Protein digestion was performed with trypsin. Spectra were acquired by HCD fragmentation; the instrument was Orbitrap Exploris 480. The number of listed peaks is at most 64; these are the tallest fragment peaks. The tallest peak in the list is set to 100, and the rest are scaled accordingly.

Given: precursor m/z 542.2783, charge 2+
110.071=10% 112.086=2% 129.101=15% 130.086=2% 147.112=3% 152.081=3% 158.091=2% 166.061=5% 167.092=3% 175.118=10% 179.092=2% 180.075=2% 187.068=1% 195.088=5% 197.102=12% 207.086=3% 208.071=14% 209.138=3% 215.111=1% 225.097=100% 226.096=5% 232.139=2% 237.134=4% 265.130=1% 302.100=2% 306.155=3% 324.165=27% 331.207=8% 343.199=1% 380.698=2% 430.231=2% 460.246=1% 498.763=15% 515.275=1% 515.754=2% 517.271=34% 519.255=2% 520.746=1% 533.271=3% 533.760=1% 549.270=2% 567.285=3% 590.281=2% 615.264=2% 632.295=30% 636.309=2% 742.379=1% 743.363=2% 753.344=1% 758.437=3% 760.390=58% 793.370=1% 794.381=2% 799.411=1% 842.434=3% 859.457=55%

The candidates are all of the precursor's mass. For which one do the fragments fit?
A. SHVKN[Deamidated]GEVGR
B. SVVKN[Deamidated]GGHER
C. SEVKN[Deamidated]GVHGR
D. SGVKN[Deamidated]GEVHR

The peptide is SHVKN[Deamidated]GEVGR (A). The counts of b and y ions that match are 15 for A, 2 for B, 3 for C and 2 for D.

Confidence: confident
Labelled peaks:
* 110.071 = immonium H
* 112.086 = immonium R-NH3
* 158.091 = y1-NH3
* 175.118 = y1
* 187.068 = int. GE
* 197.102 = a2
* 207.086 = b2-H2O
* 209.138 = int. HV-CO
* 215.111 = y2-NH3
* 225.097 = b2
* 232.139 = y2
* 237.134 = int. HV
* 306.155 = b3-H2O
* 324.165 = b3
* 331.207 = y3
* 380.698 = y7++
* 430.231 = y8++
* 460.246 = y4
* 498.763 = y9++
* 517.271 = y5
* 533.271 = p-H2O++
* 533.760 = p-NH3++
* 549.270 = b5-H2O
* 567.285 = b5
* 615.264 = y6-NH3
* 632.295 = y6
* 742.379 = y7-H2O
* 743.363 = y7-NH3
* 753.344 = b7
* 760.390 = y7
* 842.434 = y8-NH3
* 859.457 = y8